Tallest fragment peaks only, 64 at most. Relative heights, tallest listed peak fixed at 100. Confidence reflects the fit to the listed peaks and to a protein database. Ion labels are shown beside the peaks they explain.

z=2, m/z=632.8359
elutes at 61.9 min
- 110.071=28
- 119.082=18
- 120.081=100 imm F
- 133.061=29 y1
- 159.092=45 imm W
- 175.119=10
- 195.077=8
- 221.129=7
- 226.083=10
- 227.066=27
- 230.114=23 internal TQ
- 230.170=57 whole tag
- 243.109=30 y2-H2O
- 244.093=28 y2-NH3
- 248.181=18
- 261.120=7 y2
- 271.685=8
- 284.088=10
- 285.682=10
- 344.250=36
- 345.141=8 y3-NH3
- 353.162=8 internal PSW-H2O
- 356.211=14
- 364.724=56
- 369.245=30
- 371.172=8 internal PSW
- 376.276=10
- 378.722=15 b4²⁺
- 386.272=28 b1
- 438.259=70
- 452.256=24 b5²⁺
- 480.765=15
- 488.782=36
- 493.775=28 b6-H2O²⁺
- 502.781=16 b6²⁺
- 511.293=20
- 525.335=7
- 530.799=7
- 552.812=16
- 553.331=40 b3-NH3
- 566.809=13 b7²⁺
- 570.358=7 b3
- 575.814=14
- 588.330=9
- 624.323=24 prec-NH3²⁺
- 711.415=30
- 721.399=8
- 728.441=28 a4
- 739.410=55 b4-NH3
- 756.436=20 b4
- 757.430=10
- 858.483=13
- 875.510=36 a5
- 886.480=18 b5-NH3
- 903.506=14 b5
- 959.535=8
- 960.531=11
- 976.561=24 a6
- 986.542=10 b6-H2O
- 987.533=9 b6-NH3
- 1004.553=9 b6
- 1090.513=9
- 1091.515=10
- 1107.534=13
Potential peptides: {"(+229.16)-RPSWFTQN": "98%"}
Mods: a TMT 6/10/11-plex tag on the N-terminus
Formula: C55[13C]4H86N15[15N]O15
Theoretical neutral mass: 1263.6563 Da
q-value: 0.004
Source protein: Large ribosomal subunit protein bL32m (MRPL32, Q9BYC8)
Position in protein: 181-188
Taxon: Homo sapiens
Measured neutral mass: 1263.657 Da
Residues whose order the peaks leave open: P2-S3

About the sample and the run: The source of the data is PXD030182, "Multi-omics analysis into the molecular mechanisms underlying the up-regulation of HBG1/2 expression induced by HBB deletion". The sample was sourced from Homo sapiens. Conditions of this sample: strain: HUDEP2; material: cells; mixed conditions: wild type and HBB knockout. Digest: trypsin. Data were collected with HCD fragmentation on LTQ Orbitrap.